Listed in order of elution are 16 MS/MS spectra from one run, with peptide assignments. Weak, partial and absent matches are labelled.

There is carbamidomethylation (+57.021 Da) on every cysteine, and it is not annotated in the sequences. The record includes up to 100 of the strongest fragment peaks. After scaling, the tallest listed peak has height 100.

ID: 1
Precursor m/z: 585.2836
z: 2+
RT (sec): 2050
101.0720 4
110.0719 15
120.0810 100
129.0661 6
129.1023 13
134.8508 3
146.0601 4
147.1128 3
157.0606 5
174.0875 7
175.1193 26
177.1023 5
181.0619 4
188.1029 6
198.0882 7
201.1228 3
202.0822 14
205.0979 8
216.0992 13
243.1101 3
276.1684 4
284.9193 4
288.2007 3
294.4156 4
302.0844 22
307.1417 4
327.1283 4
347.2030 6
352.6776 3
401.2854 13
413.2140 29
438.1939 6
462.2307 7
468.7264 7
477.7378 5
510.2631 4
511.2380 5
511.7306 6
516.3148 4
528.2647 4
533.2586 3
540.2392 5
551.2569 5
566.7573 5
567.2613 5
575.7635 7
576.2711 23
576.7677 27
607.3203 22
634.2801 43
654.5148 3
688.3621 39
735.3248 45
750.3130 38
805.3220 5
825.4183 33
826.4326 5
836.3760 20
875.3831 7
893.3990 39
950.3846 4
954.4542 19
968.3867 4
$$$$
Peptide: NTEHGN[Deamidated]DILR (95%)
Cleavages seen: 8 of 9 | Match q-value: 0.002 | Precursor neutral mass: 1168.553 Da
Peak labels: 110.0719 immonium H, 175.1193 y(1)+, 188.1029 a(2)+, 198.0882 b(2)-H2O+, 216.0992 b(2)+, 288.2007 y(2)+, 327.1283 b(3)-H2O+, 401.2854 y(3)+, 413.2140 y(7)++, 468.7264 y(8)-H2O++, 477.7378 y(8)++, 516.3148 y(4)+, 528.2647 y(9)++, 576.2711 prec-H2O++, 576.7677 prec-NH3++, 688.3621 y(6)+, 825.4183 y(7)+, 954.4542 y(8)+

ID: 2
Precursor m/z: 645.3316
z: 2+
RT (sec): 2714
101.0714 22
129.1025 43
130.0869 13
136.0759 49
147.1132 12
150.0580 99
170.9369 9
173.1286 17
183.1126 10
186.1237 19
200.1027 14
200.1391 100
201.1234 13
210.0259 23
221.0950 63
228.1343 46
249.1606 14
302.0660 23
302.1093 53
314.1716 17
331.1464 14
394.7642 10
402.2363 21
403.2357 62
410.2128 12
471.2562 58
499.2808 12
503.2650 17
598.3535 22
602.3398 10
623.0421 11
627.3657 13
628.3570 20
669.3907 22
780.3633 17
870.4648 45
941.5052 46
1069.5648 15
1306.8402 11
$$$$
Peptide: KLEQVASNAQAM (99%)
Cleavages seen: 7 of 11 | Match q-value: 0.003 | Precursor neutral mass: 1288.649 Da
Peak labels: 101.0714 immonium Q, 150.0580 y(1)+, 221.0950 y(2)+, 471.2562 b(9)++, 499.2808 b(4)+, 598.3535 b(5)+, 669.3907 b(6)+, 870.4648 b(8)+, 941.5052 b(9)+, 1069.5648 b(10)+

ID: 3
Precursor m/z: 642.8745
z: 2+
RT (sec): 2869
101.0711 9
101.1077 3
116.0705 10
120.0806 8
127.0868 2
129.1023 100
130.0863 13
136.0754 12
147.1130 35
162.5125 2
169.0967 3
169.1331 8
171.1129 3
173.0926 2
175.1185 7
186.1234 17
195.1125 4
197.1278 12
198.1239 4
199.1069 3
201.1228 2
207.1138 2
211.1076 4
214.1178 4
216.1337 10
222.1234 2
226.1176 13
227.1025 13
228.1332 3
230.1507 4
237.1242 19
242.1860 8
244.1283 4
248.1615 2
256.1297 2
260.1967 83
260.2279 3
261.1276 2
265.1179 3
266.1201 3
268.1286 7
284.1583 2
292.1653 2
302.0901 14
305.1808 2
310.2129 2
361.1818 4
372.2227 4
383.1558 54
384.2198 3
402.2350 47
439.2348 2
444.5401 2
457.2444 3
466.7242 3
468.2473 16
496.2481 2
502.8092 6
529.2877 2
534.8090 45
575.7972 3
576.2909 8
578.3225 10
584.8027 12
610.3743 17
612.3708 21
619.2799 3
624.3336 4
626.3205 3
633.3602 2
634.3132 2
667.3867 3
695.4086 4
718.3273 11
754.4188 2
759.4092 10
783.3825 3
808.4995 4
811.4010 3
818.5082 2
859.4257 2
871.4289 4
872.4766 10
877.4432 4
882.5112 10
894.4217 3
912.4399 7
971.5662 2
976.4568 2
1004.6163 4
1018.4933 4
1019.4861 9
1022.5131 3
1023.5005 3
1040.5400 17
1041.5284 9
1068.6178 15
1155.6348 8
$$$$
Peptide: KSPVIM[Oxidation]PIPGTK at M+1 (99%)
Cleavages seen: 10 of 11 | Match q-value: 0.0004 | Precursor neutral mass: 1283.734 Da (M+1 peak)
Peak labels: 101.1077 a(1)+, 129.1023 y(1)-H2O+, 130.0863 y(1)-NH3+, 147.1130 y(1)+, 198.1239 b(2)-H2O+, 199.1069 b(2)-NH3+, 216.1337 b(2)+, 230.1507 y(2)-H2O+, 248.1615 y(2)+, 256.1297 internal PGT, 284.1583 internal SPV, 305.1808 y(3)+, 310.2129 internal PVI, 384.2198 y(4)-H2O+, 402.2350 y(4)+, 457.2444 internal PVIM[Oxidation], 502.8092 y(10)-CH4SO++, 534.8090 y(10)++, 578.3225 y(11)++, 610.3743 prec-CH4SO++, 612.3708 y(6)+, 633.3602 prec-H2O++, 667.3867 internal PVIM[Oxidation]PI, 695.4086 y(7)-CH4SO+, 759.4092 y(7)+, 818.5082 b(8)-CH4SO+, 872.4766 y(8)+, 882.5112 b(8)+, 971.5662 y(9)+, 1004.6163 y(10)-CH4SO+, 1068.6178 y(10)+, 1155.6348 y(11)+

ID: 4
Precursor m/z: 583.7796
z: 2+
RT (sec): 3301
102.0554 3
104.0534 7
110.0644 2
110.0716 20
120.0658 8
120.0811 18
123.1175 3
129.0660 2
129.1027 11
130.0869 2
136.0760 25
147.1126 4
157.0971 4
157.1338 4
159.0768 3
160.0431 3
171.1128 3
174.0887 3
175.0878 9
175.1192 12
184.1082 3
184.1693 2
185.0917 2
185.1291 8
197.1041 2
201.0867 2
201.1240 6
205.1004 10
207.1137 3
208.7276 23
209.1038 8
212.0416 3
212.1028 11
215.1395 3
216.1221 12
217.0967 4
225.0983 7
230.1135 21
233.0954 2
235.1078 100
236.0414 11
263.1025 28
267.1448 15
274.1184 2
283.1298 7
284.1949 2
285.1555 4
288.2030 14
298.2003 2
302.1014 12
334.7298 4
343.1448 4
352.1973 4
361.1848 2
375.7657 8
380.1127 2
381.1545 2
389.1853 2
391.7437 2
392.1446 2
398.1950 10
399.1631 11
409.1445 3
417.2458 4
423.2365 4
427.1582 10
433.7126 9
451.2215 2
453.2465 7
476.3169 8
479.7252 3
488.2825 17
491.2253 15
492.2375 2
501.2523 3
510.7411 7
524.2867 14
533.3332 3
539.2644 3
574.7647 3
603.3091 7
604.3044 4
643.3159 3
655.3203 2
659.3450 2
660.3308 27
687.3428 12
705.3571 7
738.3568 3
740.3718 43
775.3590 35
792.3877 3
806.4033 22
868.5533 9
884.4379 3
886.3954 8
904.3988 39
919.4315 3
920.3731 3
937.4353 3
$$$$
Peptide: AGTMTTIHAYT (99%)
Cleavages seen: 8 of 10 | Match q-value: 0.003 | Precursor neutral mass: 1165.545 Da
Peak labels: 102.0554 y(1)-H2O+, 104.0534 immonium M, 110.0716 immonium H, 120.0658 y(1)+, 129.0660 b(2)+, 136.0760 immonium Y, 212.1028 b(3)-H2O+, 230.1135 b(3)+, 283.1298 y(2)+, 343.1448 b(4)-H2O+, 352.1973 internal TIH, 398.1950 b(8)-H2O++, 423.2365 internal TIHA, 433.7126 b(9)-H2O++, 453.2465 internal TTIH, 491.2253 y(4)+, 510.7411 y(9)-H2O++, 604.3044 y(5)+, 687.3428 y(6)-H2O+, 705.3571 y(6)+, 806.4033 y(7)+, 884.4379 b(9)+, 919.4315 y(8)-H2O+, 937.4353 y(8)+

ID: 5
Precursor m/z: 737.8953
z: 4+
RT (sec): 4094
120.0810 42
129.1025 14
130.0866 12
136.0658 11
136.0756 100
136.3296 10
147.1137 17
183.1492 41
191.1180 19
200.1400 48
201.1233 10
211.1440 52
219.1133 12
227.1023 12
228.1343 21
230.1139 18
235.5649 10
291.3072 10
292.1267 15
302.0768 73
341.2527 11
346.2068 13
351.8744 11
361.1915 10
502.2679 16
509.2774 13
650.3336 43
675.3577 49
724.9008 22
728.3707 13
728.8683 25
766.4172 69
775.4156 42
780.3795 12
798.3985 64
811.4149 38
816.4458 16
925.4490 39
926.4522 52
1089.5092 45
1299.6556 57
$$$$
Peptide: LIHGGISQDKATGAVTVPIYQTSTYAQK at M+1 (90%)
Cleavages seen: 10 of 27 | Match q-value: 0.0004 | Precursor neutral mass: 2947.552 Da (M+1 peak)
Peak labels: 129.1025 y(1)-H2O+, 130.0866 y(1)-NH3+, 136.0756 immonium Y, 147.1137 y(1)+, 183.1492 internal PI-CO, 200.1400 internal KA, 201.1233 internal IS, 211.1440 internal PI, 228.1343 internal GGI, 230.1139 internal QT, 292.1267 internal YQ, 346.2068 y(3)+, 502.2679 internal PIYQ, 509.2774 y(4)+, 650.3336 y(11)++, 675.3577 b(14)++, 724.9008 b(15)++, 766.4172 b(16)-H2O++, 775.4156 b(16)++, 780.3795 y(7)-H2O+, 798.3985 y(7)+, 816.4458 b(17)-NH3++, 926.4522 y(8)+, 1089.5092 y(9)+, 1299.6556 y(11)+

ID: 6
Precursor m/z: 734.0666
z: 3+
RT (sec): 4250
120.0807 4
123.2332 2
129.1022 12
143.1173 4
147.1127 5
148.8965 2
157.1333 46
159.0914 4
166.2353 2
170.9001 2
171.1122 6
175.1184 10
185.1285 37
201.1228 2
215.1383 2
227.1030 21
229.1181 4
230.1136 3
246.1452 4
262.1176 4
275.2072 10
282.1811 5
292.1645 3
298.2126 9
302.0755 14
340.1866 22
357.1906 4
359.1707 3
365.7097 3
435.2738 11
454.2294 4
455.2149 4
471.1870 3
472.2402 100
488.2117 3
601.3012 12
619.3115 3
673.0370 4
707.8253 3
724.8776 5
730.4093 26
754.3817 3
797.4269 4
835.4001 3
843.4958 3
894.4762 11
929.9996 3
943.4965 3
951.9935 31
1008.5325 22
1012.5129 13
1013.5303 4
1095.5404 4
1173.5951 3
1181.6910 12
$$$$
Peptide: AILN[Deamidated]GEEYKPQILPVSGDKK (90%)
Cleavages seen: 8 of 19 | Precursor neutral mass: 2199.178 Da
Peak labels: 129.1022 y(1)-H2O+, 147.1127 y(1)+, 157.1333 a(2)+, 185.1285 b(2)+, 201.1228 internal LN[Deamidated]-CO, 229.1181 internal LN[Deamidated], 275.2072 y(2)+, 292.1645 internal YK, 298.2126 b(3)+, 357.1906 y(7)-NH3++, 365.7097 y(7)++, 730.4093 y(7)+, 843.4958 y(8)+, 894.4762 y(16)++, 951.9935 y(17)++, 1008.5325 y(18)++, 1181.6910 y(11)+

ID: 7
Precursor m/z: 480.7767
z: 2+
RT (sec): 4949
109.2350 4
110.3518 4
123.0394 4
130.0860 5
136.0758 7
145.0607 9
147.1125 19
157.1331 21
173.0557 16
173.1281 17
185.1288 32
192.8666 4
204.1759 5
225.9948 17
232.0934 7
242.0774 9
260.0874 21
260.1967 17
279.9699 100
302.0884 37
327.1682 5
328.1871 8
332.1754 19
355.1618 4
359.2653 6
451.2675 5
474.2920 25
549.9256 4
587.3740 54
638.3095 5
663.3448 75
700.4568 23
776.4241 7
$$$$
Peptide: DGSLIDVIK at M+1 (99%)
Cleavages seen: 7 of 8 | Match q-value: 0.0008 | Precursor neutral mass: 959.539 Da (M+1 peak)
Peak labels: 130.0860 y(1)-NH3+, 145.0607 a(2)+, 147.1125 y(1)+, 173.0557 b(2)+, 232.0934 a(3)+, 242.0774 b(3)-H2O+, 260.0874 b(3)+, 260.1967 y(2)+, 328.1871 internal IDV, 355.1618 b(4)-H2O+, 359.2653 y(3)+, 474.2920 y(4)+, 587.3740 y(5)+, 700.4568 y(6)+

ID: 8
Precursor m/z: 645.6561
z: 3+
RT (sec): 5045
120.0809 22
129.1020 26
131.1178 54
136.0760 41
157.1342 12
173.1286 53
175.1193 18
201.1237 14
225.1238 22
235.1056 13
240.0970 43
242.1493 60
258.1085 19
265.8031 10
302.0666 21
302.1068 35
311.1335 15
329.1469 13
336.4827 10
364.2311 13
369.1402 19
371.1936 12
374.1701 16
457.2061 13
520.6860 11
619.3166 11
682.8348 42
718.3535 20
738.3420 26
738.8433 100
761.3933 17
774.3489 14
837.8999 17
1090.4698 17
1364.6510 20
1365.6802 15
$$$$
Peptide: LQEQAPFEMVHLYNSK at M+1 (90%)
Cleavages seen: 5 of 15 | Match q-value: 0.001 | Precursor neutral mass: 1933.946 Da (M+1 peak)
Peak labels: 120.0809 immonium F, 129.1020 y(1)-H2O+, 136.0760 immonium Y, 225.1238 b(2)-NH3+, 242.1493 b(2)+, 311.1335 internal EQA-H2O, 329.1469 internal EQA, 371.1936 b(3)+, 374.1701 internal PFE, 457.2061 internal QEQA, 682.8348 y(11)++, 718.3535 y(12)++, 761.3933 y(6)+, 837.8999 y(14)-H2O++, 1364.6510 y(11)+

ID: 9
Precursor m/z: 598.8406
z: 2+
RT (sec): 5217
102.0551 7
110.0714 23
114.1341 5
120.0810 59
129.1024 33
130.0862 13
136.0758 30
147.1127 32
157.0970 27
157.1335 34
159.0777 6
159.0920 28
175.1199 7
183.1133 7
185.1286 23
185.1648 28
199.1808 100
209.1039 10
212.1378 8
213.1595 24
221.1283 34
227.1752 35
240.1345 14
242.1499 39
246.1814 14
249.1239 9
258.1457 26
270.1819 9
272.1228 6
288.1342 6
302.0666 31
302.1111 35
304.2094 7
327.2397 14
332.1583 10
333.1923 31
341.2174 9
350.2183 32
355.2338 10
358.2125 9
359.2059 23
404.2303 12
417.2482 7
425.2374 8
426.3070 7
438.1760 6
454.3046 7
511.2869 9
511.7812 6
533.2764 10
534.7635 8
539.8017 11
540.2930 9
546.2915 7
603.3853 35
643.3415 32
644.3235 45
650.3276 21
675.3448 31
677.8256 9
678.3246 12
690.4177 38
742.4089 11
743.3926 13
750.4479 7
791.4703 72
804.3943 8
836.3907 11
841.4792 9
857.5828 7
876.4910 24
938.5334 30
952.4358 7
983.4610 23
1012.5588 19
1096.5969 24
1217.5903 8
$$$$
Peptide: VGTFTSPFIVK at M+1 (99%)
Cleavages seen: 8 of 10 | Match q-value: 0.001 | Precursor neutral mass: 1195.667 Da (M+1 peak)
Peak labels: 120.0810 immonium F, 129.1024 a(2)+, 130.0862 y(1)-NH3+, 147.1127 y(1)+, 157.0970 b(2)+, 240.1345 b(3)-H2O+, 246.1814 y(2)+, 258.1457 b(3)+, 332.1583 internal SPF, 358.2125 internal PFI, 511.2869 y(9)-H2O++, 511.7812 y(9)-NH3++, 539.8017 y(10)-H2O++, 540.2930 y(10)-NH3++, 603.3853 y(5)+, 690.4177 y(6)+, 791.4703 y(7)+, 938.5334 y(8)+, 1096.5969 y(10)+

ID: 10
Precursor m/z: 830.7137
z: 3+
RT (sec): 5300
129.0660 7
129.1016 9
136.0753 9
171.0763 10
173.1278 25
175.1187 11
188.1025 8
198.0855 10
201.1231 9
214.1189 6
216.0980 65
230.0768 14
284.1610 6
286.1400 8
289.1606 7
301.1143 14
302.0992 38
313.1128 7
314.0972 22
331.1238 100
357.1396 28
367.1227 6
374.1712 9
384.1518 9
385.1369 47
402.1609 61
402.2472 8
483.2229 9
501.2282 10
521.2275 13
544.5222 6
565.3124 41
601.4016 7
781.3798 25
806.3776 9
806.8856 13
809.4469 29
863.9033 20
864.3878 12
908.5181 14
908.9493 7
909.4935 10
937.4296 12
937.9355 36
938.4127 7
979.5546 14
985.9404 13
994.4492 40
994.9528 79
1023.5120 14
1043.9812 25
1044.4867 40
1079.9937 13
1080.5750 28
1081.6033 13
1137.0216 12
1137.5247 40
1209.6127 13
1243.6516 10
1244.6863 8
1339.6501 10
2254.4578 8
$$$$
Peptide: TNDAVNFDCLEWNKTDYLNR at M+2 (95%)
Cleavages seen: 15 of 19 | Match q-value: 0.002 | Precursor neutral mass: 2489.119 Da (M+2 peak)
Peak labels: 136.0753 immonium Y, 175.1187 y(1)+, 188.1025 a(2)+, 198.0855 b(2)-H2O+, 214.1189 internal VN, 216.0980 b(2)+, 230.0768 internal ND, 286.1400 internal DAV, 289.1606 y(2)+, 301.1143 internal NDA, 313.1128 b(3)-H2O+, 314.0972 b(3)-NH3+, 331.1238 b(3)+, 384.1518 b(4)-H2O+, 385.1369 b(4)-NH3+, 402.1609 b(4)+, 402.2472 y(3)+, 483.2229 b(5)-H2O+, 501.2282 b(5)+, 565.3124 y(4)+, 781.3798 y(6)+, 806.3776 y(12)++, 806.8856 y(12)++ isotope, 863.9033 y(13)++, 909.4935 y(7)+, 937.4296 y(14)++, 937.9355 y(14)++ isotope, 985.9404 y(15)-NH3++, 994.4492 y(15)++, 994.9528 y(15)++ isotope, 1023.5120 y(8)+, 1043.9812 y(16)++, 1044.4867 y(16)++ isotope, 1137.0216 y(18)++, 1137.5247 y(18)++ isotope, 1209.6127 y(9)+

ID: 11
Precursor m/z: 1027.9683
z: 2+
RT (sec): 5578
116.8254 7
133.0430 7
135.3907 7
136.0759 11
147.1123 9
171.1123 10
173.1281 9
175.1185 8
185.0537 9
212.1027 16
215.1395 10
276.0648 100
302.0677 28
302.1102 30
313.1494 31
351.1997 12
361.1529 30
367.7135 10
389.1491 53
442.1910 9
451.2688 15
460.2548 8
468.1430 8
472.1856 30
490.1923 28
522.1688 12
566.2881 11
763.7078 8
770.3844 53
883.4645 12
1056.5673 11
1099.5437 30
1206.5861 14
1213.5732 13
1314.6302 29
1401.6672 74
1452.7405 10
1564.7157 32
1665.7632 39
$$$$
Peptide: CDITYSTNSELGFDYLR at M+1 (99%)
Cleavages seen: 12 of 16 | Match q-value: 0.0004 | Precursor neutral mass: 2053.922 Da (M+1 peak)
Peak labels: 133.0430 a(1)+, 136.0759 immonium Y, 171.1123 internal LG, 175.1185 y(1)+, 215.1395 internal IT, 276.0648 b(2)+, 361.1529 a(3)+, 389.1491 b(3)+, 451.2688 y(3)+, 472.1856 b(4)-H2O+, 490.1923 b(4)+, 566.2881 y(4)+, 770.3844 y(6)+, 883.4645 y(7)+, 1099.5437 y(9)+, 1213.5732 y(10)+, 1314.6302 y(11)+, 1401.6672 y(12)+, 1564.7157 y(13)+, 1665.7632 y(14)+

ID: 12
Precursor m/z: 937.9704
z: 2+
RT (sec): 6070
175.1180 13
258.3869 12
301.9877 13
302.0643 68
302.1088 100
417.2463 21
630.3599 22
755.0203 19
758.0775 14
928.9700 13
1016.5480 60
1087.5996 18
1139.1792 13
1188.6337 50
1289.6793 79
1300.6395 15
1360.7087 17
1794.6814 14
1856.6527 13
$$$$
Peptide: VGNENATTASLWNVLER at M+1 (65%); else VGN[Deamidated]ENATTASLWNVLER (20%); else VGNEN[Deamidated]ATTASLWNVLER (10%)
Precursor neutral mass: 1873.926 Da (M+1 peak)
Peak labels (first sequence): 175.1180 y(1)+, 417.2463 y(3)+, 630.3599 y(5)+, 928.9700 prec-NH3++, 1016.5480 y(8)+, 1087.5996 y(9)+, 1188.6337 y(10)+, 1289.6793 y(11)+, 1360.7087 y(12)+

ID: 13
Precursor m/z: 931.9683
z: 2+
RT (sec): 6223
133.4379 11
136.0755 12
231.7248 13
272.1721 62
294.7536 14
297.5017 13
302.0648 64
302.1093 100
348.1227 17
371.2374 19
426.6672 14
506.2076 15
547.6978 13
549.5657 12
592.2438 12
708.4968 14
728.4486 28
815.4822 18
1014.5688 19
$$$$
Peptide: TMDWNSLQASPIFVPR at M+1 (90%)
Cleavages seen: 6 of 15 | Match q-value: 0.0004 | Precursor neutral mass: 1861.922 Da (M+1 peak)
Peak labels: 272.1721 y(2)+, 348.1227 b(3)+, 371.2374 y(3)+, 728.4486 y(6)+, 815.4822 y(7)+, 1014.5688 y(9)+

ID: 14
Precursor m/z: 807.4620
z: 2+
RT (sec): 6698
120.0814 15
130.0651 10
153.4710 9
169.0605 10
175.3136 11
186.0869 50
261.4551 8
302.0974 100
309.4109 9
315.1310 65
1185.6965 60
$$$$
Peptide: GQELPFGGAALLQLAK at M+1 (60%)
Precursor neutral mass: 1612.909 Da (M+1 peak)
Peak labels: 120.0814 immonium F, 169.0605 b(2)-NH3+, 186.0869 b(2)+, 315.1310 b(3)+, 1185.6965 y(12)+

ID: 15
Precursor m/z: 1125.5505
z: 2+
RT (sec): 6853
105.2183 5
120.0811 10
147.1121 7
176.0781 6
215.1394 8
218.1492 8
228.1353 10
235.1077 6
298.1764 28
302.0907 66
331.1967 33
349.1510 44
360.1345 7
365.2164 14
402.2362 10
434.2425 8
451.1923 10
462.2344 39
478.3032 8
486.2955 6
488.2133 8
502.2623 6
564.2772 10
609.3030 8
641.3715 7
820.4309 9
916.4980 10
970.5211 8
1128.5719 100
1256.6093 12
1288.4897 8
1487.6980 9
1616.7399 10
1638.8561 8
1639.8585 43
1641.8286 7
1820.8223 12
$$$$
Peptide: LTTLGFECAQPDGAFYLFAK at M+1 (99%)
Cleavages seen: 13 of 19 | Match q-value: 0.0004 | Precursor neutral mass: 2249.086 Da (M+1 peak)
Peak labels: 120.0811 immonium F, 147.1121 y(1)+, 215.1394 b(2)+, 218.1492 y(2)+, 298.1764 b(3)-H2O+, 360.1345 internal CAQ, 365.2164 y(3)+, 478.3032 y(4)+, 486.2955 b(5)+, 488.2133 internal PDGAF, 641.3715 y(5)+, 916.4980 y(8)+, 1128.5719 y(10)+, 1256.6093 y(11)+, 1487.6980 y(13)+, 1616.7399 y(14)+, 1820.8223 y(16)+

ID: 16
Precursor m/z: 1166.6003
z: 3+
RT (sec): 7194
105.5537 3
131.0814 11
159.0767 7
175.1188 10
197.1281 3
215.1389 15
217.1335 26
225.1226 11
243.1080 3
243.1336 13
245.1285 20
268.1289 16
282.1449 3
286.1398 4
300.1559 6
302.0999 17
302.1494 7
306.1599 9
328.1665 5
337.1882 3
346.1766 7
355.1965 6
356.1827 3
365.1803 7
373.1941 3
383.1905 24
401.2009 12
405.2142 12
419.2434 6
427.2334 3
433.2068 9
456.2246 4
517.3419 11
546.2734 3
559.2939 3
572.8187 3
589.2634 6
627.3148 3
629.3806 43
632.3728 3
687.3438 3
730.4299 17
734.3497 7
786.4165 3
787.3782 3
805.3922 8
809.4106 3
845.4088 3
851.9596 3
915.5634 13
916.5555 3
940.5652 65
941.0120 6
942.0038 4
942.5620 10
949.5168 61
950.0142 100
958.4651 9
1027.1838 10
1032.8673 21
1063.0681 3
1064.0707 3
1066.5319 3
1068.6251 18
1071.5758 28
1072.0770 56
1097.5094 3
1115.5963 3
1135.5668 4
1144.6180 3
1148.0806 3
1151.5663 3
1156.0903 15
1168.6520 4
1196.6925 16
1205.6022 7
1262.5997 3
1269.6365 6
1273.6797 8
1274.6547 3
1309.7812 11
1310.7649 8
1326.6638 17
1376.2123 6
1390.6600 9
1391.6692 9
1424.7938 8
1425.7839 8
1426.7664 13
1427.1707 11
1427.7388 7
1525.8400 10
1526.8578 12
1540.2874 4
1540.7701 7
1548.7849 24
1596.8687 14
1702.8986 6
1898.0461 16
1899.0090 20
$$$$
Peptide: ELGTPFTVNQVSYNMLNTTIENDGLLDTLRK at M+1 (90%)
Cleavages seen: 14 of 30 | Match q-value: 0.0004 | Precursor neutral mass: 3496.779 Da (M+1 peak)
Peak labels: 215.1389 a(2)+, 225.1226 b(2)-H2O+, 243.1336 b(2)+, 282.1449 b(3)-H2O+, 300.1559 b(3)+, 383.1905 b(4)-H2O+, 401.2009 b(4)+, 517.3419 y(4)+, 572.8187 y(10)++, 627.3148 b(6)-H2O+, 632.3728 y(5)+, 786.4165 y(14)-NH3++, 851.9596 y(15)++, 915.5634 y(8)+, 1144.6180 y(10)+, 1156.0903 y(20)++, 1205.6022 y(21)++, 1269.6365 y(22)++, 1273.6797 y(11)+, 1326.6638 y(23)++, 1376.2123 y(24)++, 1540.2874 y(27)-NH3++, 1548.7849 y(27)++, 1702.8986 y(15)+

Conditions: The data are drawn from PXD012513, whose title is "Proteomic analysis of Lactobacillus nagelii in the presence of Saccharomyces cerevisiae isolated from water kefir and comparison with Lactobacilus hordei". Conditions of this sample: organism: Liquorilactobacillus hordei; strain: TMW 1.1822; material: whole culture cells; treatment: none (single culture); time: 10 hour; medium: water kefir medium. The protease used was trypsin. Spectra were acquired by HCD fragmentation; the instrument was Q Exactive HF.